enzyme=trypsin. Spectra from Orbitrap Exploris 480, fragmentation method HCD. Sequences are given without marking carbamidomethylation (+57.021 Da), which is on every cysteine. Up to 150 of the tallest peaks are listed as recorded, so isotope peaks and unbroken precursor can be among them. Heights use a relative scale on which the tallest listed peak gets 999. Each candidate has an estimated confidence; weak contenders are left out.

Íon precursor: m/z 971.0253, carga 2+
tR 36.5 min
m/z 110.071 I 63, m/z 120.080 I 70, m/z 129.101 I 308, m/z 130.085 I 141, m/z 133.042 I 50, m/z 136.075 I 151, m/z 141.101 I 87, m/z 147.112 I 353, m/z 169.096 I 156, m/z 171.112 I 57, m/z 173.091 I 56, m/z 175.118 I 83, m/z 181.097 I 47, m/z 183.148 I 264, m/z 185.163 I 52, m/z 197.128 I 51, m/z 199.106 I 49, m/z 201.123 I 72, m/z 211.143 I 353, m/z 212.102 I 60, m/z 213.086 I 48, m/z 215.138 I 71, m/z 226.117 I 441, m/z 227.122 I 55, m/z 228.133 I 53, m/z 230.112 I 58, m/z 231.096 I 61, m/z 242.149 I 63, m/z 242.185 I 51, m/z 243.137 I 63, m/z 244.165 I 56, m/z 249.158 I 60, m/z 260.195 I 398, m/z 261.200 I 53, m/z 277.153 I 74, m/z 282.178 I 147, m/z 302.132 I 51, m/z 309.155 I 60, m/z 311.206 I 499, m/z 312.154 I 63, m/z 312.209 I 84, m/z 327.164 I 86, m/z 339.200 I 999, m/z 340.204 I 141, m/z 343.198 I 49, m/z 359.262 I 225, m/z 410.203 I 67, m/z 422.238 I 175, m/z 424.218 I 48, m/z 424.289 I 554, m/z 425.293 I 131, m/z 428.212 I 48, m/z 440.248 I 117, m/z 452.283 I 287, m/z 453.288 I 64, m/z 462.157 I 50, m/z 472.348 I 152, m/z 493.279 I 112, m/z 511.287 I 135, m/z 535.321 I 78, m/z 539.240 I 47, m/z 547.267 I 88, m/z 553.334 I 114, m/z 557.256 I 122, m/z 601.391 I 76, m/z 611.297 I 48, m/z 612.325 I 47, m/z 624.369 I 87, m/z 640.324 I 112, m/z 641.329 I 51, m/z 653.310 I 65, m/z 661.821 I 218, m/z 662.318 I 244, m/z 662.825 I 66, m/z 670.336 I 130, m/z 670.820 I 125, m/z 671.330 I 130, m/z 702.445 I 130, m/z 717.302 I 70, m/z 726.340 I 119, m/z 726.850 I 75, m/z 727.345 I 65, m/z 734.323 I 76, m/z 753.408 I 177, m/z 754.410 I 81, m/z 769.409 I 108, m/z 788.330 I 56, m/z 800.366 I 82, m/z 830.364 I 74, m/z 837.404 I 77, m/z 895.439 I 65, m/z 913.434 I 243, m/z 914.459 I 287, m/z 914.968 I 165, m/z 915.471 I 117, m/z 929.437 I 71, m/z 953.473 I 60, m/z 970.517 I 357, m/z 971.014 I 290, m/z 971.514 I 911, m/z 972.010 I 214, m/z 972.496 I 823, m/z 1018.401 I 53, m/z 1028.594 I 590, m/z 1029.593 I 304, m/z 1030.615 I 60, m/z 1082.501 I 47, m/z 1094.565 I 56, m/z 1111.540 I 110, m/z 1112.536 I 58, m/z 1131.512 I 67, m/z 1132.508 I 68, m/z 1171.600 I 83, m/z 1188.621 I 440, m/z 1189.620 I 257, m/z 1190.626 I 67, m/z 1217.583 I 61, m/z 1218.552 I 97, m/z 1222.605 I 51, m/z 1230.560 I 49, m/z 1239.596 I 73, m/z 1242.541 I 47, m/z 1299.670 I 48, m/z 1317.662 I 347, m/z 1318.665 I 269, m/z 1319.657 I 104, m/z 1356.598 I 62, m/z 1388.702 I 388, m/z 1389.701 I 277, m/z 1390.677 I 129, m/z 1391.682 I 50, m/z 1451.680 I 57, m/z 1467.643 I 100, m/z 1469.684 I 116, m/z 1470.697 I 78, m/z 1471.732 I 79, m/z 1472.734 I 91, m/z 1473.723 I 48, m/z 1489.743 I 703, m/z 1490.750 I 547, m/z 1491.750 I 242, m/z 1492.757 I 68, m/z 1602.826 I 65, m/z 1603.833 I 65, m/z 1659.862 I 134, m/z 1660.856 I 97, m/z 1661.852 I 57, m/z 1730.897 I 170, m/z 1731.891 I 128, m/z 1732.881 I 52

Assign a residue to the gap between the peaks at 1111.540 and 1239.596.
Observed 128.056, residue mass 128.059, matched to glutamine (Q).

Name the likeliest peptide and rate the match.
LPAGITAECPTQTEIVLK
Assignment confidence: secure, 99%
Other contenders: none close

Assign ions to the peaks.
| m/z | ion |
|---|---|
| 129.101 | y1-H2O |
| 130.085 | y1-NH3 |
| 133.042 | C(cam) immonium |
| 141.101 | PA-CO internal |
| 147.112 | y1 |
| 169.096 | PA internal |
| 171.112 | GI internal |
| 173.091 | TA internal |
| 181.097 | PT-H2O internal |
| 183.148 | a2 |
| 197.128 | IT-H2O internal |
| 199.106 | PT internal |
| 211.143 | b2 |
| 212.102 | TQ-H2O internal |
| 213.086 | TE-H2O internal |
| 215.138 | IT internal |
| 226.117 | PAG internal |
| 227.122 | PAG internal isotope |
| 230.112 | TQ internal |
| 231.096 | TE internal |
| 242.149 | AGI internal |
| 242.185 | y2-H2O |
| 260.195 | y2 |
| 261.200 | y2 isotope |
| 282.178 | b3 |
| 302.132 | TAE internal |
| 309.155 | PTQ-H2O internal |
| 311.206 | a4 |
| 312.209 | a4 isotope |
| 327.164 | PTQ internal |
| 339.200 | b4 |
| 340.204 | b4 isotope |
| 343.198 | AGIT internal |
| 359.262 | y3 |
| 424.289 | a5 |
| 425.293 | a5 isotope |
| 428.212 | PTQT internal |
| 440.248 | PAGIT internal |
| 452.283 | b5 |
| 453.288 | b5 isotope |
| 472.348 | y4 |
| 511.287 | PAGITA internal |
| 535.321 | b6-H2O |
| 553.334 | b6 |
| 557.256 | PTQTE internal |
| 601.391 | y5 |
| 624.369 | b7 |
| 670.336 | PTQTEI internal |
| 702.445 | y6 |
| 753.408 | b8 |
| 754.410 | b8 isotope |
| 895.439 | b9-H2O |
| 913.434 | b9 |
| 914.459 | y17^2+ |
| 914.968 | y17^2+ isotope |
| 915.471 | y17^2+ 2nd isotope |
| 971.014 | parent^2+ |
| 1028.594 | y9 |
| 1029.593 | y9 isotope |
| 1111.540 | b11 |
| 1112.536 | b11 isotope |
| 1171.600 | y10-NH3 |
| 1188.621 | y10 |
| 1189.620 | y10 isotope |
| 1190.626 | y10 2nd isotope |
| 1239.596 | b12 |
| 1299.670 | y11-H2O |
| 1317.662 | y11 |
| 1318.665 | y11 isotope |
| 1319.657 | y11 2nd isotope |
| 1388.702 | y12 |
| 1389.701 | y12 isotope |
| 1451.680 | b14-H2O |
| 1469.684 | b14 |
| 1470.697 | b14 isotope |
| 1471.732 | y13-H2O |
| 1472.734 | y13-NH3 |
| 1489.743 | y13 |
| 1490.750 | y13 isotope |
| 1491.750 | y13 2nd isotope |
| 1492.757 | y13 3rd isotope |
| 1602.826 | y14 |
| 1603.833 | y14 isotope |
| 1659.862 | y15 |
| 1660.856 | y15 isotope |
| 1661.852 | y15 2nd isotope |
| 1730.897 | y16 |
| 1731.891 | y16 isotope |
| 1732.881 | y16 2nd isotope |

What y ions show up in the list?
y1, y2, y3, y4, y5, y6, y9, y10, y11, y12, y13, y14, y15, y16 and y17.

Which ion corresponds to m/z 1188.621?
For m/z 1188.621, the assignment is y10: the last 10 residues (CPTQTEIVLK), charge 1+.

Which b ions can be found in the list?
b2, b3, b4, b5, b6, b7, b8, b9, b11, b12 and b14.